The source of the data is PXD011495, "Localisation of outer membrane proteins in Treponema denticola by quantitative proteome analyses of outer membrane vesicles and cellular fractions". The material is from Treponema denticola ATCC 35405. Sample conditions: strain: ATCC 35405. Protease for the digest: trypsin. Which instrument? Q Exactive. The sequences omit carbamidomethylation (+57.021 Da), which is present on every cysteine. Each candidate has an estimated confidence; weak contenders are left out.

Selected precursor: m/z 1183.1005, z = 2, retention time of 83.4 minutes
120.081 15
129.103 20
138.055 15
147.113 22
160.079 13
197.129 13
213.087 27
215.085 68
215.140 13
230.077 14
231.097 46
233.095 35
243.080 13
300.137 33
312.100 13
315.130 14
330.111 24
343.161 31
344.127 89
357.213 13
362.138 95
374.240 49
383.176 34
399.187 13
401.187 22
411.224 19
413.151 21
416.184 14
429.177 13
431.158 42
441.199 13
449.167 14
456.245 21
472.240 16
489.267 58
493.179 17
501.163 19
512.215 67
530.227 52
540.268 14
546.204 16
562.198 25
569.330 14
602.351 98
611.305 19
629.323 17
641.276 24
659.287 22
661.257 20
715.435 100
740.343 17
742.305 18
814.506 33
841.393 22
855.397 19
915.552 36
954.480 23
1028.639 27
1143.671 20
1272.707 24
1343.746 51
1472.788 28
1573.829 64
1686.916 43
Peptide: MTEMSVLTEAEDLTVILDNLK
Conf.: very strong
Alternatives: -
Chemical formula: C101H173N23O37S2; Calculated monoisotopic mass: 2364.1804 Da; Error: +2.5 ppm; Share of listed intensity explained: 63%; Cleavages seen: 17 of 20; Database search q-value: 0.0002; Taxon: Treponema denticola; Precursor neutral mass: 2364.186 Da
Matched peaks: 129.103 [y1-H2O], 147.113 [y1], 197.129 [int. LT-H2O], 213.087 [int. TE-H2O], 215.085 [b2-H2O], 215.140 [int. LT], 230.077 [int. DN], 231.097 [int. TE], 233.095 [b2], 343.161 [int. LDN], 344.127 [b3-H2O], 357.213 [y3-NH3], 362.138 [b3], 374.240 [y3], 449.167 [int. TEMS], 456.245 [int. ILDN], 472.240 [y4-NH3], 489.267 [y4], 493.179 [b4], 562.198 [b5-H2O], 602.351 [y5], 715.435 [y6], 814.506 [y7], 915.552 [y8], 1028.639 [y9], 1143.671 [y10], 1272.707 [y11], 1343.746 [y12], 1472.788 [y13], 1573.829 [y14], 1686.916 [y15]